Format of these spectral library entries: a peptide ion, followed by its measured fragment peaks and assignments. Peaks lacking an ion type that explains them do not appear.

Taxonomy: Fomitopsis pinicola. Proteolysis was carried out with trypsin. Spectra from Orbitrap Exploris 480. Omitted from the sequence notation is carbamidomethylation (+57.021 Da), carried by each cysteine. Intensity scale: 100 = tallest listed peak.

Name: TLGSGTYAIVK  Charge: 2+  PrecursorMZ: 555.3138
129.102(25) "y_1-H2O"
130.086(10) "y_1-NH3"
136.076(8) "imm. Y"
147.113(18) "y_1"
187.144(100) "a_2"
215.139(14) "b_2"
240.134(6) "int(LGS-H2O)"
258.146(10) "int(LGS)"
359.265(5) "y_3"
751.429(4) "y_7"
838.468(4) "y_8"
895.483(45) "y_9"
Match confidence: 99%